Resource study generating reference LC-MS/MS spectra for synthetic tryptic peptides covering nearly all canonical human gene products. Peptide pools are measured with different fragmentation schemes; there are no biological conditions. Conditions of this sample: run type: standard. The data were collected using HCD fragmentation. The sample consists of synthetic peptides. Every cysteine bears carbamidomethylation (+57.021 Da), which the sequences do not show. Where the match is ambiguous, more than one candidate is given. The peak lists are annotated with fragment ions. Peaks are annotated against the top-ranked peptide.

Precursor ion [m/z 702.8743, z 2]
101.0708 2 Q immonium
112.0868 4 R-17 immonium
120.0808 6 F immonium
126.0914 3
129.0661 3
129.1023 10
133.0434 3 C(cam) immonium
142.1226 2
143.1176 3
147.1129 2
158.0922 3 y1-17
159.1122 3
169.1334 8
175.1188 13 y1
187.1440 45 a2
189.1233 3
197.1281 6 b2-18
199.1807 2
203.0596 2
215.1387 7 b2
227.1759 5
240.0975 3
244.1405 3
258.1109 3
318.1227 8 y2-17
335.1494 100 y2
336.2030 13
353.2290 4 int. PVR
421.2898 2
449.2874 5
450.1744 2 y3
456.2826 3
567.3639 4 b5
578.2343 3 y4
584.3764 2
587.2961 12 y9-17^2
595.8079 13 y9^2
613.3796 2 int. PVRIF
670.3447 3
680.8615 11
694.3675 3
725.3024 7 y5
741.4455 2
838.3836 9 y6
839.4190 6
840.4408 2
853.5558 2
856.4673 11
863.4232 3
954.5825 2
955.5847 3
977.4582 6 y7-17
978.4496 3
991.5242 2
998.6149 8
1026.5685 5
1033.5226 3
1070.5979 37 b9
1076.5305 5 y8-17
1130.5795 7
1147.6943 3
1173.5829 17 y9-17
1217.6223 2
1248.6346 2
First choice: TIPVRIFQDCR
ID confidence: 0.99
Could also be: none in contention
Share of listed intensity explained: 66%
Cleavages seen: 7 of 10